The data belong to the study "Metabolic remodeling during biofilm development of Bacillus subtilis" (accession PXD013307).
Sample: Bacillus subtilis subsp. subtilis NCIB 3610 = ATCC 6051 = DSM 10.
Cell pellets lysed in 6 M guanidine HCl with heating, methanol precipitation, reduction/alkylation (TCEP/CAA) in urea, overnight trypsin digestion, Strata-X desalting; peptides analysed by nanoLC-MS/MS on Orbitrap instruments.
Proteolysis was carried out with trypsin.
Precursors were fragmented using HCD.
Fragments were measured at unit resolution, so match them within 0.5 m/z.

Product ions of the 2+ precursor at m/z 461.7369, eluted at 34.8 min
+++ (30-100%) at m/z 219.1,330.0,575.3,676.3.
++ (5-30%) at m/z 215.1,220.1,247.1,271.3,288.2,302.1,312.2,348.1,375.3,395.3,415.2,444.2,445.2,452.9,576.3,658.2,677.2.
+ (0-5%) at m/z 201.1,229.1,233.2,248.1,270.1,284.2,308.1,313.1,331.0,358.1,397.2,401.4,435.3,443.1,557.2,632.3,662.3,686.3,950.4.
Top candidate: DMTLSSLR
Probability: 98%
Molecular formula: C37H67N11O14S | Calculated monoisotopic mass: 921.4590 Da | Matched intensity: 79% | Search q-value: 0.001 | Source protein: Uncharacterized ABC transporter ATP-binding protein YwjA (ywjA, P45861) | Species: Bacillus subtilis | Stretches of unproven order: D1-M2, L4-S5, L7-R8
Explained peaks: y2 at 288.2, y3 at 375.3, y5 at 575.3, y6 at 676.3, b2 at 247.1, b3 at 348.1, y2-H2O at 270.1, y2-NH3 at 271.3, y3-NH3 at 358.1, y5-H2O at 557.2, y6-H2O at 658.2, b2-H2O at 229.1, b4-H2O at 443.1, a2 at 219.1, b3-H2O or y6-H2O(2+) at 330.0, parent-H2O(2+) at 452.9, y5 isotope at 576.3, y6 isotope at 677.2